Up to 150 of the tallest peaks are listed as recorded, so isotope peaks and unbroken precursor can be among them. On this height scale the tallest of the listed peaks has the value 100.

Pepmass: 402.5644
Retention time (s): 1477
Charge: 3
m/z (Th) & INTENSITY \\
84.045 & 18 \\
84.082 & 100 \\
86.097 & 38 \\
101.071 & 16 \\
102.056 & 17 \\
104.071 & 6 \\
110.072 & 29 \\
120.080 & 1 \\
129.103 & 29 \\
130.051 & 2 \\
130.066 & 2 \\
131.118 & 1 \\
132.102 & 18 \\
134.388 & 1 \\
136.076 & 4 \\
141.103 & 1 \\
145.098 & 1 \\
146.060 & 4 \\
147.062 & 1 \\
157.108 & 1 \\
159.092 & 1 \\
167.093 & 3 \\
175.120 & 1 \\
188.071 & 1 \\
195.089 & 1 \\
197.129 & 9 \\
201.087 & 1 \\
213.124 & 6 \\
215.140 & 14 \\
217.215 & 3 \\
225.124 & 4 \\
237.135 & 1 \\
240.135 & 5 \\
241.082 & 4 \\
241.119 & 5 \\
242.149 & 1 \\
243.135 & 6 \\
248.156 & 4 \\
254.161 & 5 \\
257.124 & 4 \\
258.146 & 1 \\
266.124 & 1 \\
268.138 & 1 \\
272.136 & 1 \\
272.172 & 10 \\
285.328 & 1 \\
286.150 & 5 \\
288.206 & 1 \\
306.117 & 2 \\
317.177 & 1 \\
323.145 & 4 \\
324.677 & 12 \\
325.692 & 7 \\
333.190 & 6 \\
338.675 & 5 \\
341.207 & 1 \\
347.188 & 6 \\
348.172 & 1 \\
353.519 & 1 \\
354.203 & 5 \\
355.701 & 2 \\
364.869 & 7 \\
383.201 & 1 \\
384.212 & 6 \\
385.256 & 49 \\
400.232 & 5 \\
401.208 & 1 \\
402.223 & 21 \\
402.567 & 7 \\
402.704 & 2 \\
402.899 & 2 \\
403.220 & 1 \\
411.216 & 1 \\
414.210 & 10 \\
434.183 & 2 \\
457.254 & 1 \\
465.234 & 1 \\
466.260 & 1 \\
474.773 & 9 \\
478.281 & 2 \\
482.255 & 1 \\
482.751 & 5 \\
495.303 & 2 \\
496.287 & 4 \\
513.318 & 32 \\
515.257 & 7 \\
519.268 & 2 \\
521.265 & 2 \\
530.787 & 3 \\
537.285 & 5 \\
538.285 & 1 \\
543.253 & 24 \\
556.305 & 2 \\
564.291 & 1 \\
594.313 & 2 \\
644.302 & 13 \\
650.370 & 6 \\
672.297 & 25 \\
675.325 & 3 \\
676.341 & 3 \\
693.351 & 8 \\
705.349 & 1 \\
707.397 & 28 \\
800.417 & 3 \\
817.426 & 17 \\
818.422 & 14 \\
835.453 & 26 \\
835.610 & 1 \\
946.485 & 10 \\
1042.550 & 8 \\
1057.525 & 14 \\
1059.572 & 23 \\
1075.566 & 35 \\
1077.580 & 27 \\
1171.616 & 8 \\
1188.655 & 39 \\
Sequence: KEIQGHQPRI (0.99)
PTMs: none
Error: +3.1 ppm
Explained intensity: 51%
Backbone bonds with an ion: 9 of 9
Protein's organism: Homo sapiens
Observed mass: 1204.671 Da
Order taken from the database: none
Fragment matches:
84.045  immonium E-H2O
84.082  immonium K-NH3
86.097  immonium L/I
101.071  immonium Q
102.056  immonium E
110.072  immonium H
132.102  y1
240.135  b2-H2O
241.119  b2-NH3
258.146  b2
288.206  y2
317.177  y5-NH3^2+
323.145  QGH internal
325.692  y5^2+
338.675  b6-NH3^2+
347.188  b6^2+
354.203  y6^2+
385.256  y3
402.567  parent^3+
402.899  parent^3+ isotope
411.216  b7^2+
466.260  y8-NH3^2+
474.773  y8^2+
482.255  b4-NH3
495.303  y4-H2O
496.287  y4-NH3
513.318  y4
530.787  y9-NH3^2+
556.305  b5
650.370  y5
676.341  b6-NH3
707.397  y6
835.453  y7
1059.572  y9-H2O
1077.580  y9

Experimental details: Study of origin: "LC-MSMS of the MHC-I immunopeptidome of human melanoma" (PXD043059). Species of origin: Homo sapiens. Experimental condition: extract: MHC class I immunoprecipitated peptides. No enzymatic digestion preceded the measurement of these peptides. Instrument | orbitrap.